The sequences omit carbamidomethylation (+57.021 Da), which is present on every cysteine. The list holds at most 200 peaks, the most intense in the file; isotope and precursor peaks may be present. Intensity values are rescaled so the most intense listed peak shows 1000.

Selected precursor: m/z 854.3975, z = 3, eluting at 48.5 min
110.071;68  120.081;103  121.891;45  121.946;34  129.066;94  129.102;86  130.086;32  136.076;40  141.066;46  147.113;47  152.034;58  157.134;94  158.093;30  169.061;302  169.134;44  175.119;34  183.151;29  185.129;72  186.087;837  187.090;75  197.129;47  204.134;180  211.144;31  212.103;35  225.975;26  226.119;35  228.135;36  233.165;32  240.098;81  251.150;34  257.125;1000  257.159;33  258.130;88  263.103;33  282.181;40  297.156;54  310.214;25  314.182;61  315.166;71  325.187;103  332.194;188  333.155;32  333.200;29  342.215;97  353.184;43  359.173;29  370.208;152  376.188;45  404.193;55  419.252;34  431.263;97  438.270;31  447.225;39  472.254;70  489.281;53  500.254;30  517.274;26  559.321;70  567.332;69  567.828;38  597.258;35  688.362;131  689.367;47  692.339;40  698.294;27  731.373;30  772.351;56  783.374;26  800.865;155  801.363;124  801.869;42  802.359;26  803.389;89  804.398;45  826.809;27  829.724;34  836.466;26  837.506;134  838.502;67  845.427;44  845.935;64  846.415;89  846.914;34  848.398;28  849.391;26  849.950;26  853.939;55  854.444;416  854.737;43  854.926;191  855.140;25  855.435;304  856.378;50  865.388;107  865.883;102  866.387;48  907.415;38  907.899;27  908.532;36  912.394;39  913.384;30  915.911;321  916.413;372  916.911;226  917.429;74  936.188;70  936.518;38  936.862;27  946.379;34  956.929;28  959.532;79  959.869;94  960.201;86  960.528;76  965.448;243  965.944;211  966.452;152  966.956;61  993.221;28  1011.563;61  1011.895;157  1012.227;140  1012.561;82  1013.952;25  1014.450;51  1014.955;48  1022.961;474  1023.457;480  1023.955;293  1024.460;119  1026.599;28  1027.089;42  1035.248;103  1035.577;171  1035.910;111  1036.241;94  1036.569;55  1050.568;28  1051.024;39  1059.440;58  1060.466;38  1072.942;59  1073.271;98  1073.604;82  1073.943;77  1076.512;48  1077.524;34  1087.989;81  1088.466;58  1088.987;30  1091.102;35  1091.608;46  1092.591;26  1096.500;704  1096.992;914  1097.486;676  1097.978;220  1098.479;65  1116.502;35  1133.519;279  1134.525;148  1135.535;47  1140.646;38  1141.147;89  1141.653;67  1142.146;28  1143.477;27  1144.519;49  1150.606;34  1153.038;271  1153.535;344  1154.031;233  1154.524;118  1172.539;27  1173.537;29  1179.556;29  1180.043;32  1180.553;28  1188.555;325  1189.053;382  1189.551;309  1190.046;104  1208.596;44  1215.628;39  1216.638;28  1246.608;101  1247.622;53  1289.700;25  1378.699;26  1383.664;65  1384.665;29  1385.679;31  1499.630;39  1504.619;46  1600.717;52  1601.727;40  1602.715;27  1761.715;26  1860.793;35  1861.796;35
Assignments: y1 +K = 147.113; y2 +G = 204.134; y3 +Q = 332.194; y4 +V = 431.263; y5 +Q = 559.321; y6 +E = 688.362; y7 +D = 803.389; y9 +CL = 1076.512; y10 +G = 1133.519; y11 +L = 1246.608; y12 +H = 1383.664; y12^2 = 692.339; y13^2 +C = 772.351; y14 +G = 1600.717; y14^2 = 800.865; y15^2 +E = 865.388; y16^2 +T = 915.911; y17^2 +V = 965.448; y18^2 +D = 1022.961; y19^2 +F = 1096.500; y20^2 +L = 1153.038; y21^2 +A = 1188.555; b2 +GQ = 186.087; b3 +A = 257.125; b4 +L = 370.208; b5 +F = 517.274; b7 +DV = 731.373; y1-H2O = 129.102; y1-NH3 = 130.086; y3-H2O = 314.182; y3-NH3 = 315.166; y10-NH3 = 1116.502; y15-H2O^2 = 856.378; y17-NH3^2 = 956.929; y18-H2O^2 = 1013.952; y18-NH3^2 = 1014.450; y19-NH3^2 = 1087.989; y20-NH3^2 = 1144.519; y21-H2O^2 = 1179.556; y21-NH3^2 = 1180.043; b2-NH3 = 169.061; b3-NH3 = 240.098; b4-NH3 = 353.184; b5-NH3 = 500.254; a2 = 158.093; a4 = 342.215; a5 = 489.281; parent-H2O^3 = 848.398; AL-CO internal = 157.134; AL internal = 185.129; QV internal = 228.135; HL internal = 251.150; FD internal = 263.103; LFD internal = 376.188; ALFD internal = 447.225; immonium H = 110.071; immonium F = 120.081; b2 M+1 = 187.090; b3 M+1 = 258.130; y3 M+1 = 333.200; y6 M+1 = 689.367; y14^2 M+1 = 801.363; y14^2 M+2 = 801.869; y7 M+1 = 804.398; y15^2 M+1 = 865.883; y15^2 M+2 = 866.387; y16^2 M+1 = 916.413; y16^2 M+2 = 916.911; y17^2 M+1 = 965.944; y17^2 M+2 = 966.452; y17^2 M+3 = 966.956; y18-NH3^2 M+1 = 1014.955; y18^2 M+1 = 1023.457; y18^2 M+2 = 1023.955; y18^2 M+3 = 1024.460; y9 M+1 = 1077.524; y19^2 M+1 = 1096.992; y19^2 M+2 = 1097.486; y10 M+1 = 1134.525; y10 M+2 = 1135.535; y20^2 M+1 = 1153.535; y20^2 M+2 = 1154.031; y20^2 M+3 = 1154.524; y21-NH3^2 M+1 = 1180.553; y21^2 M+1 = 1189.053; y21^2 M+2 = 1189.551; y21^2 M+3 = 1190.046; y11 M+1 = 1247.622; y12 M+1 = 1384.665; y12 M+2 = 1385.679; y14 M+1 = 1601.727
Rank 1: GQALFDVTEGCHLGCLDEQVQGK, probability 0.99
PTMs: only the fixed ones | Formula: C107H169N31O38S2 | Monoisotopic mass: 2560.1686 Da | Cleavages seen: 20 of 22 | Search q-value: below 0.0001 | From protein: Tripeptidyl-peptidase 1 (tpp1, A0A8D3DVK8) | Measured neutral mass: 2560.171 Da

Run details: The sample analysed here came from Scophthalmus maximus. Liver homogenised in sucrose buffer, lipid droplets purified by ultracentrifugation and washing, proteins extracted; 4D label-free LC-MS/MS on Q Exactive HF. Conditions of this sample: material: liver lipid droplets; time: 48 hours post-injection; treatment: PBS injection (control). Cleavage enzyme: trypsin. Acquired on Q Exactive HF with HCD.